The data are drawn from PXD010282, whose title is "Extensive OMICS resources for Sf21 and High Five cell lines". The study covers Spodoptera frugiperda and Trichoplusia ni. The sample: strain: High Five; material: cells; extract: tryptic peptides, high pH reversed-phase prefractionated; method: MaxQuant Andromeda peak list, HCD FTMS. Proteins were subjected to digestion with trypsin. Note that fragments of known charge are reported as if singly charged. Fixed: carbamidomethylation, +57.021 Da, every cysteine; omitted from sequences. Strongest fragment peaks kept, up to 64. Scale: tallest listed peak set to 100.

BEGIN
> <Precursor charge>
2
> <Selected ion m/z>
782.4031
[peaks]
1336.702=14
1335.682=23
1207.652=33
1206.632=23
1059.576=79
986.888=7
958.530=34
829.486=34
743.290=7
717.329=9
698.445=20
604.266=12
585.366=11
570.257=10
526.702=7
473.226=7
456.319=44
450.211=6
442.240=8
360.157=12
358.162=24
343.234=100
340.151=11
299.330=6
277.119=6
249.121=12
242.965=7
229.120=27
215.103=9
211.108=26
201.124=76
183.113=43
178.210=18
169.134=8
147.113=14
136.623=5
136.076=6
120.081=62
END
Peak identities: y3 = 343.234, y9 = 1059.576, a2 = 201.124, Imm-F = 120.081, y4 = 456.319, y7 = 829.486, y8 = 958.530, b2 = 229.120, b2-H2O = 211.108, b3 = 358.162, y11 = 1335.682, y6 = 698.445, y1 = 147.113, int(FT) = 249.121, b3-H2O = 340.151, y5 = 585.366, int(EF) = 277.119
Best match: EVEFTEMLELPVK (very strong, 99%)
Modifications: none; Calculated mass: 1562.7902 Da; Precursor error: +0.9 ppm; Backbone bonds with an ion: 10 of 12; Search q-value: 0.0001; From protein: Glycerophosphocholine phosphodiesterase GPCPD1-like isoform X1 (LOC113500995, A0A7E5WBG1); Residues: 409-421; Protein's organism: Trichoplusia ni; Precursor neutral mass: 1562.792 Da; Residues whose order the peaks leave open: E1-V2, P11-V12